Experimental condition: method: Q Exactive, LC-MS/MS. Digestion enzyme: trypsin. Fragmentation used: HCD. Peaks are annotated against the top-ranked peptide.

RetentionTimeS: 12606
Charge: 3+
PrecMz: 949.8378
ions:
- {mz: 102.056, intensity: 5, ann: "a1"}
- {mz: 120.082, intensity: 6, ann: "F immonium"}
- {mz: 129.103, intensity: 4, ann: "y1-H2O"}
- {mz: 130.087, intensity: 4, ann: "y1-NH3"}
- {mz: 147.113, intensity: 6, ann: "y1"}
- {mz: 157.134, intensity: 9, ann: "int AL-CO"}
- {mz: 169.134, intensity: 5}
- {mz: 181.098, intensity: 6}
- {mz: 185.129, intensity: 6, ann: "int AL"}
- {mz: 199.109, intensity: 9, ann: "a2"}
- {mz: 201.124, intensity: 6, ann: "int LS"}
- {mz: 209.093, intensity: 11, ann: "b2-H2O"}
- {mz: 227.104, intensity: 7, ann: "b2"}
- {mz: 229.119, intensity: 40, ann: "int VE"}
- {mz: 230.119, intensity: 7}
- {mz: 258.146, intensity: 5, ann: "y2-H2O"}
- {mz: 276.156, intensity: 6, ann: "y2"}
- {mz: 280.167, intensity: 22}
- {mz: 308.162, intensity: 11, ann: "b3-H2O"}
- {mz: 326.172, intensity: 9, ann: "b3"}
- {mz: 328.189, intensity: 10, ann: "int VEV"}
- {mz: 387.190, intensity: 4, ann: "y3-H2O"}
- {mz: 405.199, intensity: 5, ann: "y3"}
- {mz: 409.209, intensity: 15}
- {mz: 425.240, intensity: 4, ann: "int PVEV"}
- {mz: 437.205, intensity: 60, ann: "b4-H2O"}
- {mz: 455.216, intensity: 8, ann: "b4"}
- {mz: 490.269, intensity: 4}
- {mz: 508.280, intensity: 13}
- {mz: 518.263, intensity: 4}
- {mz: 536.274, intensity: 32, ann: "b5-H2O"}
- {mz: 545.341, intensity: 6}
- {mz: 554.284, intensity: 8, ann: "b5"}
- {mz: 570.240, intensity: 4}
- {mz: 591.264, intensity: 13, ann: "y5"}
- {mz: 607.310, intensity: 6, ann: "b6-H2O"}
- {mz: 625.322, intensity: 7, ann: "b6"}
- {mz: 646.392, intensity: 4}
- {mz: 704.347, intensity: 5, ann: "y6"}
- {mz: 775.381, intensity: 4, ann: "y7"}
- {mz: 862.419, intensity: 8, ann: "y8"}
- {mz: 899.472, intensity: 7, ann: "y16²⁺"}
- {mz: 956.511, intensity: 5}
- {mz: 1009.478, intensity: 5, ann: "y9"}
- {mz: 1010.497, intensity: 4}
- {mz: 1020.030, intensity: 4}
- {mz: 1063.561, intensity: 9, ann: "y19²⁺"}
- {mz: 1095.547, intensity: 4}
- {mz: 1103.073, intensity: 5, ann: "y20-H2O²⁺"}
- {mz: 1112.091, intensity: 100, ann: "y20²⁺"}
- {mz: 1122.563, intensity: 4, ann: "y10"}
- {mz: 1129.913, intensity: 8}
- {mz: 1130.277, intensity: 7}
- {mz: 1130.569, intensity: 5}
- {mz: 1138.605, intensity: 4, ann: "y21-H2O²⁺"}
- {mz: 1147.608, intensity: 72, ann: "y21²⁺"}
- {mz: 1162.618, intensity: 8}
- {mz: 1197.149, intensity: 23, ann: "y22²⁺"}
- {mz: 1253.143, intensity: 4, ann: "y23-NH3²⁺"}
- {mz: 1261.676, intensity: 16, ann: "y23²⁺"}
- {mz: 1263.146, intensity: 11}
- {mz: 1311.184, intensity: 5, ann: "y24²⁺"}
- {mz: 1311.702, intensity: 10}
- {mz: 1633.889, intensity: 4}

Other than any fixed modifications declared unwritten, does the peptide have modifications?
No, none to report.

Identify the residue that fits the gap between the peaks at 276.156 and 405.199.
Observed difference: 129.043. Matching residue: glutamate (E). Residue mass: 129.043.

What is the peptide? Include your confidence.
EPVEVAPSQLSAFRTLLFSALGEEEK
Probability: 99%
Could also be: none

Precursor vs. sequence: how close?
That is an error of +7.5 ppm, since the calculated m/z is 949.8307.

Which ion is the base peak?
The peak at m/z 1112.091 belongs to y20²⁺, i.e. the last 20 residues (PSQLSAFRTLLFSALGEEEK), charge 2+.